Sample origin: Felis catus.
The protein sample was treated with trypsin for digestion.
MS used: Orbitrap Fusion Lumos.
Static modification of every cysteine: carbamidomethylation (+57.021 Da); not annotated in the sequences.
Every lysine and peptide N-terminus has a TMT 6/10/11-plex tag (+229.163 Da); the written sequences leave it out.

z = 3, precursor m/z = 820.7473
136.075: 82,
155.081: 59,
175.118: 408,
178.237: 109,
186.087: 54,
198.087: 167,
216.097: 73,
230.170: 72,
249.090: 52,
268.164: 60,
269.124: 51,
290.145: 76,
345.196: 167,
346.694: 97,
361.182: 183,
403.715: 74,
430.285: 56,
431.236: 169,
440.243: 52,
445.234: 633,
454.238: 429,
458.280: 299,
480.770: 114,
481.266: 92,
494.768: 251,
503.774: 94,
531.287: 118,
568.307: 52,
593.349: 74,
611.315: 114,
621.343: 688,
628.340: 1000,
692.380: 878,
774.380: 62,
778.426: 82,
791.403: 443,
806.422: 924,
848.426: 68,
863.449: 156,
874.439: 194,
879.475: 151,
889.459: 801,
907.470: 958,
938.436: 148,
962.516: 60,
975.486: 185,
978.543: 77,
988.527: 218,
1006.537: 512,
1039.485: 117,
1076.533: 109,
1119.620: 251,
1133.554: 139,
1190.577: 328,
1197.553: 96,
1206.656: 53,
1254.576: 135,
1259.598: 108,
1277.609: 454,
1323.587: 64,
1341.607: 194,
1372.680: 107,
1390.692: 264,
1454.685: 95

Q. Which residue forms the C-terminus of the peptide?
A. Arginine, symbol R.

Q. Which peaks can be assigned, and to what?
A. [(175.12, "y1 +R"), (290.15, "y2 +D"), (361.18, "y3 +A"), (531.29, "y5 +GI"), (628.34, "y6 +P"), (791.40, "y7 +Y"), (938.44, "y8 +M(ox)"), (1039.49, "y9 +T"), (1197.55, "y11 +GT"), (1254.58, "y12 +G"), (1341.61, "y13 +S"), (1454.69, "y14 +L"), (345.20, "b1 +D"), (458.28, "b2 +L"), (621.34, "b3 +Y"), (692.38, "b4 +A"), (806.42, "b5 +N"), (907.47, "b6 +T"), (1006.54, "b7 +V"), (1119.62, "b8 +L"), (1206.66, "b9 +S"), (611.32, "y6-NH3"), (774.38, "y7-NH3"), (874.44, "y8-CH4SO"), (975.49, "y9-CH4SO"), (1076.53, "y10-CH4SO"), (1133.55, "y11-CH4SO"), (1190.58, "y12-CH4SO"), (1277.61, "y13-CH4SO"), (1323.59, "y13-H2O"), (1390.69, "y14-CH4SO"), (889.46, "b6-H2O"), (988.53, "b7-H2O"), (430.29, "a2"), (593.35, "a3"), (778.43, "a5"), (879.48, "a6"), (978.54, "a7"), (155.08, "internal PG"), (186.09, "internal AN"), (198.09, "internal NT-H2O"), (216.10, "internal NT"), (249.09, "internal TM(ox)"), (268.16, "internal PGI"), (136.08, "Y immonium"), (230.17, "whole tag")]

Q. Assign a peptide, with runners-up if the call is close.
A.
1) DLYANTVLSGGTTM(ox)YPGIADR	very high, 99%

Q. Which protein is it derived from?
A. Actin, cytoplasmic 1 (ACTB, A0ABI7WIJ4), residues 292 to 312; the same sequence is also encoded elsewhere (other genes: 2).